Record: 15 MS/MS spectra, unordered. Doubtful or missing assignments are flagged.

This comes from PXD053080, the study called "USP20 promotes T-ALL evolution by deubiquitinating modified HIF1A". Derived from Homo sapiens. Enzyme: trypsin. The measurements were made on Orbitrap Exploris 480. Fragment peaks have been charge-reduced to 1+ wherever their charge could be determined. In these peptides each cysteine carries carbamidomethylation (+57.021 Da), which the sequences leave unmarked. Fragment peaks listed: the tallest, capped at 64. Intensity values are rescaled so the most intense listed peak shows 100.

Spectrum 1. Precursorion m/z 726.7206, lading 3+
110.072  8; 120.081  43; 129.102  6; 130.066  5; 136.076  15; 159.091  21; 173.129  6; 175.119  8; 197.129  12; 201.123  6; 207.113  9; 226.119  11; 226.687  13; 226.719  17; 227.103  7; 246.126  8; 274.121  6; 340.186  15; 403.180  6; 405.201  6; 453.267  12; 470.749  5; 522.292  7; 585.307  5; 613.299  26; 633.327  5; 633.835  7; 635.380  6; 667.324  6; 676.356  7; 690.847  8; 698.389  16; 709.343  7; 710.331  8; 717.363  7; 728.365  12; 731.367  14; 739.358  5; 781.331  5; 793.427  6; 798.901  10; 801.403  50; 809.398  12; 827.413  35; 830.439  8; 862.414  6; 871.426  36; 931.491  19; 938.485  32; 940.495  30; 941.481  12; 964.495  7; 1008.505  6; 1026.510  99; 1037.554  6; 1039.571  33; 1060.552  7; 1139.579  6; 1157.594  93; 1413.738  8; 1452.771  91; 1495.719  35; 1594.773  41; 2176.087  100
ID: IHTGTMSVIVLPQPDEVDVK (fairly confident, 90%)
Modifications: none; Molecular formula: C96H160N24O31S; Precursor neutral mass: 2177.140 Da
Explained peaks: [(110.072, "immonium H"), (129.102, "y1-H2O"), (405.201, "b8-H2O²⁺"), (470.749, "b9²⁺"), (710.331, "b7-H2O"), (801.403, "y7"), (809.398, "b8-H2O"), (827.413, "b8"), (940.495, "b9"), (964.495, "y18²⁺"), (1008.505, "y9-H2O"), (1026.510, "y9"), (1039.571, "b10"), (1139.579, "y10")]

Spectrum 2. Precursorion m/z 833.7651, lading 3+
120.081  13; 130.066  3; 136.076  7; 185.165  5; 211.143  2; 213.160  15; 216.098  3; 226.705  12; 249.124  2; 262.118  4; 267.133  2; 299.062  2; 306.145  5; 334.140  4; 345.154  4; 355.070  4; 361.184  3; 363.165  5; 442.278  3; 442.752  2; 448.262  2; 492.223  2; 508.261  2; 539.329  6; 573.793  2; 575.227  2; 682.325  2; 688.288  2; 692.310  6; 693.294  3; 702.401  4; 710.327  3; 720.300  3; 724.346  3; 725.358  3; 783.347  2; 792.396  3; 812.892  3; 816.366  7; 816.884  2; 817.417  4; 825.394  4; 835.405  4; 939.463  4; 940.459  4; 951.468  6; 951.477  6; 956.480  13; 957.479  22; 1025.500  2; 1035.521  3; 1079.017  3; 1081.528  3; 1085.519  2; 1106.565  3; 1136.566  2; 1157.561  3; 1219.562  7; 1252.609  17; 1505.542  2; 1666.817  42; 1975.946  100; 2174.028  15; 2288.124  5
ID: VLLPTPPCGALQPGFPLQHDGER (fairly confident, 90%)
Modifications: only the fixed ones; Molecular formula: C112H175N31O32S; Precursor neutral mass: 2498.273 Da
Explained peaks: [(120.081, "immonium F"), (185.165, "a2"), (211.143, "int(LP)"), (213.160, "b2"), (361.184, "y3"), (682.325, "y12-NH3²⁺"), (725.358, "y20³⁺"), (951.468, "y8"), (1079.017, "y20-NH3²⁺"), (1252.609, "y11"), (1975.946, "y18"), (2174.028, "y20")]

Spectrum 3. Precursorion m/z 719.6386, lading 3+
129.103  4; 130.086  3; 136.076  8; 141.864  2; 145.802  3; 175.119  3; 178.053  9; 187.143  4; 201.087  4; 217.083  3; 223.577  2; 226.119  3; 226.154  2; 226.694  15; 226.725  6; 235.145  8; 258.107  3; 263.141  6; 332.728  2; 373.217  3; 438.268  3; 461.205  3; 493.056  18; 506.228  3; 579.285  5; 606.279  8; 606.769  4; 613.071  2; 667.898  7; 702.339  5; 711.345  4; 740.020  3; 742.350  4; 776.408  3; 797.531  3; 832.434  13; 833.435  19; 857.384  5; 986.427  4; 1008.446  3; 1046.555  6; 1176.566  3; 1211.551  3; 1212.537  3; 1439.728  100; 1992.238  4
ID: AEENTDQASPQEDYAGFER (fairly confident, 90%)
Modifications: none; Molecular formula: C89H129N25O38; Precursor neutral mass: 2155.894 Da
Explained peaks: [(136.076, "immonium Y"), (175.119, "y1"), (201.087, "b2"), (226.119, "y3²⁺"), (579.285, "y5"), (606.279, "y10²⁺"), (742.350, "y6"), (857.384, "y7"), (986.427, "y8"), (1211.551, "y10")]

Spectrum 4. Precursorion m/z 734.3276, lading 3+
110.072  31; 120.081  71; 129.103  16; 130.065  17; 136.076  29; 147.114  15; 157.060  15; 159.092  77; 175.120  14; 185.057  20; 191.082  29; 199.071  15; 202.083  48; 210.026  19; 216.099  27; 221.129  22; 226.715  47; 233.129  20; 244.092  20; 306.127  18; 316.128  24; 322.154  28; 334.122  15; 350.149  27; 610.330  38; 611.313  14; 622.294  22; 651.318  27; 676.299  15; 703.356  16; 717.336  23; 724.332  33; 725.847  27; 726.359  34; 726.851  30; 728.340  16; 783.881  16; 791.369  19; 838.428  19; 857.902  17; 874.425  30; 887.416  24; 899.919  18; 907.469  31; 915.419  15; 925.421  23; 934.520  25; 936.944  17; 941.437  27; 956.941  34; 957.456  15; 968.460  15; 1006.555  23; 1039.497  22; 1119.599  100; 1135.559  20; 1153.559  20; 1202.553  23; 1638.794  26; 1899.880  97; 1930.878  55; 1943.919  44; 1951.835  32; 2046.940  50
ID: NEDEFGLNEDAEDLPHQTK (fairly confident, 90%)
Modifications: none; Molecular formula: C92H137N25O38; Precursor neutral mass: 2199.961 Da
Explained peaks: [(110.072, "immonium H"), (120.081, "immonium F"), (129.103, "y1-H2O"), (147.114, "y1"), (216.099, "a2"), (244.092, "b2"), (610.330, "y5"), (783.881, "y14²⁺"), (838.428, "y7"), (1135.559, "y10-H2O"), (1153.559, "y10")]

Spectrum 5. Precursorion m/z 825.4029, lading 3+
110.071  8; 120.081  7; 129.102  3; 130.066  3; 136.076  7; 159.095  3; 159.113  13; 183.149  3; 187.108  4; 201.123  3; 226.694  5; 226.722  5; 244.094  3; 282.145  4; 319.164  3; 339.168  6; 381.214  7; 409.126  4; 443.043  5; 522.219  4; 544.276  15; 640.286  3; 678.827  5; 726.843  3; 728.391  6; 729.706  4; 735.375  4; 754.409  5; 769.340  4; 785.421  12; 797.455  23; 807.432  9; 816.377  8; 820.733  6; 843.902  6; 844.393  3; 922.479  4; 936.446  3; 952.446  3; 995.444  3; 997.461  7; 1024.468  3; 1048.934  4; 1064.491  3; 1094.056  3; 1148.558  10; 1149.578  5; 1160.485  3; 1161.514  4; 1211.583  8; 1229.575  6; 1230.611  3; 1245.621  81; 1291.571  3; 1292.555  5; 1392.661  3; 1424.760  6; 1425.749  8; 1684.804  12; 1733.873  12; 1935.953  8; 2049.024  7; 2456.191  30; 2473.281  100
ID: QCHLTTPIMFPPEHPVEEVGR (fairly confident, 90%)
Modifications: only the fixed ones; Molecular formula: C109H168N30O32S2; Precursor neutral mass: 2473.187 Da
Explained peaks: [(110.071, "immonium H"), (120.081, "immonium F"), (409.126, "b3-NH3"), (522.219, "b4-NH3"), (640.286, "b5"), (785.421, "y7"), (922.479, "y8"), (1064.491, "b9-H2O"), (1148.558, "y10"), (1211.583, "b10-H2O"), (1229.575, "b10"), (1245.621, "y11"), (1733.873, "y15"), (1935.953, "y17"), (2049.024, "y18")]

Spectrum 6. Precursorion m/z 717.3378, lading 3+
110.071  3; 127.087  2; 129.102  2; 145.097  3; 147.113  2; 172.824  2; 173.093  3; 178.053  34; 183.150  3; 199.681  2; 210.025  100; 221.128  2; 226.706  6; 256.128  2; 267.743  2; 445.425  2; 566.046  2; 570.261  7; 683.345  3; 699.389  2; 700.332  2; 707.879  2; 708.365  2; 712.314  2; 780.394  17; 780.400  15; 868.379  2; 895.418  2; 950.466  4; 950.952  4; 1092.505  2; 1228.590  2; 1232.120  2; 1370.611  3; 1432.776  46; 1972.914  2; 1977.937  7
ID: ATLECHPLTMTDPIEEHR (fairly confident, 90%)
Modifications: only the fixed ones; Molecular formula: C90H144N26O31S2; Precursor neutral mass: 2148.992 Da
Explained peaks: [(110.071, "immonium H"), (145.097, "a2"), (173.093, "b2"), (570.261, "y4"), (683.345, "y5"), (712.314, "b6"), (780.400, "y6"), (895.418, "y7"), (1370.611, "b12"), (1977.937, "y16")]

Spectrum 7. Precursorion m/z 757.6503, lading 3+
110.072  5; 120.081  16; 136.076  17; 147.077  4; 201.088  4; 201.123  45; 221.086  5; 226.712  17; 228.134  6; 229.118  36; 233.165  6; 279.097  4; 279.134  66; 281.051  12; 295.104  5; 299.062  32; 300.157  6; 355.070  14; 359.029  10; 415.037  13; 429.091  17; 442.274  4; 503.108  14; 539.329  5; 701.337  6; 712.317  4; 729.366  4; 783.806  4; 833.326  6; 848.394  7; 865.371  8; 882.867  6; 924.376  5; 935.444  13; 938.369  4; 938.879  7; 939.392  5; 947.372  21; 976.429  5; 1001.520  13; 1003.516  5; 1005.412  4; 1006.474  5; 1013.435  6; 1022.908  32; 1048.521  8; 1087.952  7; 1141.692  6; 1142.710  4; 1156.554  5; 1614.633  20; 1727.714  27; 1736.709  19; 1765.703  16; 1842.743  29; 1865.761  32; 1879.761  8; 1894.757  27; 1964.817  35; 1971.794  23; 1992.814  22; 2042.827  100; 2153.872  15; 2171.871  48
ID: MPSCNRSCSCSRGPSVEDGK (tentative, 60%)
Precursor neutral mass: 2269.929 Da
Explained peaks: [(833.326, "b7"), (2042.827, "y18")]

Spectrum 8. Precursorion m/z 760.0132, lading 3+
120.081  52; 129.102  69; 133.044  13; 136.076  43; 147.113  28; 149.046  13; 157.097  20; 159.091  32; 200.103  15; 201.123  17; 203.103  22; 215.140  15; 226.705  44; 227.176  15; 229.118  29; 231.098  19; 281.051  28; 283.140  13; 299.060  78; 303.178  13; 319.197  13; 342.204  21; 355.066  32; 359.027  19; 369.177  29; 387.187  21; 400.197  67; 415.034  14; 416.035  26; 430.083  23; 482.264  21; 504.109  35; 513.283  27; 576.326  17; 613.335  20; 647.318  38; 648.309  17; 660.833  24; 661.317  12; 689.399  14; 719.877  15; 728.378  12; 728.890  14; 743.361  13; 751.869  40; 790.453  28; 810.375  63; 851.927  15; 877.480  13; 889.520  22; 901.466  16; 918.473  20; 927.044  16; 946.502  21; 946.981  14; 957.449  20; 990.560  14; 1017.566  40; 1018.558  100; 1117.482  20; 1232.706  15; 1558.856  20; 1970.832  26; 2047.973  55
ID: VELVQYWDQCFYSQEQR (confident, 99%)
Modifications: only the fixed ones; Molecular formula: C102H144N26O32S; Precursor neutral mass: 2277.018 Da
Explained peaks: [(120.081, "immonium F"), (133.044, "immonium C(cam)"), (136.076, "immonium Y"), (159.091, "immonium W"), (201.123, "a2"), (229.118, "b2"), (303.178, "y2"), (342.204, "b3"), (647.318, "y5"), (810.375, "y6"), (918.473, "b7"), (957.449, "y7"), (1117.482, "y8")]

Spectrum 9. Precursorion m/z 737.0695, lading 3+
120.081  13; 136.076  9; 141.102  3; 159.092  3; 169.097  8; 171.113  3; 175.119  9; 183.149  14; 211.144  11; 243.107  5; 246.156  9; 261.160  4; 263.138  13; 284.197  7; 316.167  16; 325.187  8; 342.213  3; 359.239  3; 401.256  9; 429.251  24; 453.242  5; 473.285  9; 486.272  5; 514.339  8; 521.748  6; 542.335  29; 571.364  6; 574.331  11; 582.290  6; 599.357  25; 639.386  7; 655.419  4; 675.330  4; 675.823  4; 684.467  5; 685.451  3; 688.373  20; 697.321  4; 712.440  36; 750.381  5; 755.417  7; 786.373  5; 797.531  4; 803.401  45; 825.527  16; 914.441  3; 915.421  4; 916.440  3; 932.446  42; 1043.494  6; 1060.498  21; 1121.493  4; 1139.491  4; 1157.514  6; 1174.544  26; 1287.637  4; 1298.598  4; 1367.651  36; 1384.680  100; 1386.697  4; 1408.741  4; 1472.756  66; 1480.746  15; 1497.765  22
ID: KLNIKDLLSQMHHYNAGVK (doubtful, 25%)
Precursor neutral mass: 2208.187 Da
Explained peaks: [(136.076, "immonium Y"), (243.107, "int(NAG)"), (712.440, "b6"), (825.527, "b7"), (1367.651, "y12-NH3"), (1384.680, "y12"), (1480.746, "y13-NH3"), (1497.765, "y13")]

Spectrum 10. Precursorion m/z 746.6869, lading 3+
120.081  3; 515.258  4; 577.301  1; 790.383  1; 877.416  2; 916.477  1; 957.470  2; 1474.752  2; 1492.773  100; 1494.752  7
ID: EHLTESLFFEQSFQPENR (tentative, 60%)
Precursor neutral mass: 2237.039 Da
Explained peaks: [(120.081, "immonium F"), (515.258, "y4"), (790.383, "y6"), (877.416, "y7"), (957.470, "b8")]

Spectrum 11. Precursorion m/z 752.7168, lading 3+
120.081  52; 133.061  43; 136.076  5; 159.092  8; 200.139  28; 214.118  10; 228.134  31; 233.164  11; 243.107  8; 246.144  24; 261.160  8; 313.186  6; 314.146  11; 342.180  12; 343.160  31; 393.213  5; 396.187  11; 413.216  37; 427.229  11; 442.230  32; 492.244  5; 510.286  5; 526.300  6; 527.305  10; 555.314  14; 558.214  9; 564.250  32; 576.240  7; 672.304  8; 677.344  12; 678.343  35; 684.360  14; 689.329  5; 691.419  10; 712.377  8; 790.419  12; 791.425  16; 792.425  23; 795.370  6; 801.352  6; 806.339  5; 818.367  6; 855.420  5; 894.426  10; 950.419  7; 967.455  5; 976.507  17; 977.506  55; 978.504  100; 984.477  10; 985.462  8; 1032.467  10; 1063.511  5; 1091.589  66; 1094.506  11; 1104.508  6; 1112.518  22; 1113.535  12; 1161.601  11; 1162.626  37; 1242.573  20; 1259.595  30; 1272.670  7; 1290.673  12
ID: no peptide assigned
Precursor neutral mass: 2255.129 Da

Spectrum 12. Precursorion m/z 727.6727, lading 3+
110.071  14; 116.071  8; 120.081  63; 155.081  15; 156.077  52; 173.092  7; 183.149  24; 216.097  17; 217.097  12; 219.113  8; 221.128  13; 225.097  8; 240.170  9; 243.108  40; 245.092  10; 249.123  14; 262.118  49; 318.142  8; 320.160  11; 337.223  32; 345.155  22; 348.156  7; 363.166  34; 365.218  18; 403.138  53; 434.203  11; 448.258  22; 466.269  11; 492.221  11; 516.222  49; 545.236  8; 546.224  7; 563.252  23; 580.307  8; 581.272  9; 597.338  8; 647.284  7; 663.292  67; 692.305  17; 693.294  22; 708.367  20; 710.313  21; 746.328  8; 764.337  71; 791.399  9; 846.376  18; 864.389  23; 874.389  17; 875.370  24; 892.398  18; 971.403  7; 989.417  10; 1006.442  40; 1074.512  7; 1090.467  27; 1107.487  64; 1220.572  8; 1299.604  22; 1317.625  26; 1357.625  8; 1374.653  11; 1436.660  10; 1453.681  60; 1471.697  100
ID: no confident match
Precursor neutral mass: 2179.996 Da

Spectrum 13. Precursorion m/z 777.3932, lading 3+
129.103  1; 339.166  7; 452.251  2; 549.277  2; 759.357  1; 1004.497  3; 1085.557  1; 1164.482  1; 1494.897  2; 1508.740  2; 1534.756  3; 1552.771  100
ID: unassigned
Precursor neutral mass: 2329.158 Da

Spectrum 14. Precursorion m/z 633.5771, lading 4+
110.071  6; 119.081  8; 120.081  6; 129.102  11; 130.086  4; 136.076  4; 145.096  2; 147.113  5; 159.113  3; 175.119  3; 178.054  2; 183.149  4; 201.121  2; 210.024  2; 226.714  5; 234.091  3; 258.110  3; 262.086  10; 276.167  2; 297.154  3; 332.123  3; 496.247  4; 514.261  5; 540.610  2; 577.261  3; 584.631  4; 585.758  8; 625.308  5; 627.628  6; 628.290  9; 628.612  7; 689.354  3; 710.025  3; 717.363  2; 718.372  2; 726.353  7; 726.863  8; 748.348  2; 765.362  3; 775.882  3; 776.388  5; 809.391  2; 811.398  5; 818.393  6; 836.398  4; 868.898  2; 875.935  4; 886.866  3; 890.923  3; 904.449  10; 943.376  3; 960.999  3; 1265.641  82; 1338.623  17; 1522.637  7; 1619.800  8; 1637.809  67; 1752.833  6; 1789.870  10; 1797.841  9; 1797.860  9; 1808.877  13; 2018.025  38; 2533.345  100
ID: QSVAQPLGPENLHGEQKIEAETR (fairly confident, 90%)
Modifications: none; Molecular formula: C107H175N33O38; Precursor neutral mass: 2530.279 Da
Explained peaks: [(110.071, "immonium H"), (175.119, "y1"), (276.167, "y2"), (297.154, "b3-H2O"), (496.247, "b5-H2O"), (514.261, "b5"), (718.372, "y6"), (875.935, "y15²⁺"), (904.449, "y16²⁺"), (960.999, "y17²⁺"), (1789.870, "y16-H2O"), (2018.025, "y18")]

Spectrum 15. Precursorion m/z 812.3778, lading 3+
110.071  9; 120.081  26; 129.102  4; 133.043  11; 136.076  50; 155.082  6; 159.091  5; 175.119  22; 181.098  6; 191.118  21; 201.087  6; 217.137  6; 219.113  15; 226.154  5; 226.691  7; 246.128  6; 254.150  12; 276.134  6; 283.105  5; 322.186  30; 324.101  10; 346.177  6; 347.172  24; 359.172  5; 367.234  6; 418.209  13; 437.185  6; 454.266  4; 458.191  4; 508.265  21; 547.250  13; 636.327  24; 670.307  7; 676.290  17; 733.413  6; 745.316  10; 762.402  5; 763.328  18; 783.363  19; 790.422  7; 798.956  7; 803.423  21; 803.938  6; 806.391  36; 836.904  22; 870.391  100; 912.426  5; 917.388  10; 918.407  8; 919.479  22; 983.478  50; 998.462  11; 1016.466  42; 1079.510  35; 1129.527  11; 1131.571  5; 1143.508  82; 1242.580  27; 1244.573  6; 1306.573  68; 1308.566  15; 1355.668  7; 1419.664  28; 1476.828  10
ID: AFQAEESPGVIYCISM[Oxidation]QWFR (confident, 99%)
Modifications: oxidation on M16; Molecular formula: C110H159N27O32S2; Precursor neutral mass: 2434.112 Da
Explained peaks: [(120.081, "immonium F"), (133.043, "immonium C(cam)"), (136.076, "immonium Y"), (155.082, "int(PG)"), (159.091, "immonium W"), (175.119, "y1"), (191.118, "a2"), (201.087, "int(AE)"), (219.113, "b2"), (246.128, "y3-NH3²⁺"), (254.150, "int(PGV)"), (276.134, "int(FQ)"), (322.186, "y2"), (324.101, "int(YC)"), (347.172, "b3"), (367.234, "int(PGVI)"), (418.209, "b4"), (437.185, "int(IYC)"), (458.191, "int(QAEE)"), (508.265, "y3"), (547.250, "b5"), (636.327, "y4"), (676.290, "b6"), (745.316, "b7-H2O"), (763.328, "b7"), (783.363, "y5"), (806.391, "y6-CH4SO"), (836.904, "y13²⁺"), (870.391, "y6"), (917.388, "b9"), (919.479, "y7-CH4SO"), (983.478, "y7"), (998.462, "b10-H2O"), (1016.466, "b10"), (1079.510, "y8-CH4SO"), (1143.508, "y8"), (1242.580, "y9-CH4SO"), (1306.573, "y9"), (1419.664, "y10")]